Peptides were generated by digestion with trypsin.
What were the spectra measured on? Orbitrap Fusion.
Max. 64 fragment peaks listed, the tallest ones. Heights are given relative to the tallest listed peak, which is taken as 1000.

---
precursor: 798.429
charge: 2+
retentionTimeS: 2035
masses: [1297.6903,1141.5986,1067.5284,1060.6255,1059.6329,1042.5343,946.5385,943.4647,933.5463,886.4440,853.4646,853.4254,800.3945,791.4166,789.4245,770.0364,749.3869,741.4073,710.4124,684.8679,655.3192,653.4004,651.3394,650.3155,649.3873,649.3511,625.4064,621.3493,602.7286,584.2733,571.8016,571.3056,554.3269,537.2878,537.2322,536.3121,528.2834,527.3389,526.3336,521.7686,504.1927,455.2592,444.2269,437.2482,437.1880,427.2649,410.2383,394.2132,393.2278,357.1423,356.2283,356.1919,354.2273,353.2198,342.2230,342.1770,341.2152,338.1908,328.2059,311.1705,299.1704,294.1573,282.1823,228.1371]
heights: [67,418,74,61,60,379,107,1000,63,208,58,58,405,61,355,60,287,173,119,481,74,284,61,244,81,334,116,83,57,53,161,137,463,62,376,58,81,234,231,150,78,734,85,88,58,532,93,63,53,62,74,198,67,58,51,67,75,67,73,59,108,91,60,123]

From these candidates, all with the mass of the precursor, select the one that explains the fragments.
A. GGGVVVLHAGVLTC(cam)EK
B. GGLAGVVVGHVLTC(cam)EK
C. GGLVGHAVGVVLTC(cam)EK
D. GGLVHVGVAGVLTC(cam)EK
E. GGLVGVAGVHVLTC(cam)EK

Option B. How many b and y ions match? 6 for A, 22 for B, 8 for C, 8 for D and 13 for E.

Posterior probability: 99%
Fragment matches: 537.2322: y4 | 650.3155: y5 | 749.3869: y6 | 886.4440: y7 | 943.4647: y8 | 1042.5343: y9 | 521.7686: y9²⁺ | 1141.5986: y10 | 571.3056: y10²⁺ | 1297.6903: y12 | 649.3511: y12²⁺ | 684.8679: y13²⁺ | 741.4073: y14²⁺ | 228.1371: b3 | 299.1704: b4 | 356.1919: b5 | 455.2592: b6 | 554.3269: b7 | 653.4004: b8 | 710.4124: b9 | 946.5385: b11 | 1059.6329: b12 | 437.2482: b6-H2O | 536.3121: b7-H2O | 427.2649: a6 | 526.3336: a7 | 789.4245: parent-H2O²⁺ | 294.1573: internal VGH | 341.2152: internal LAGV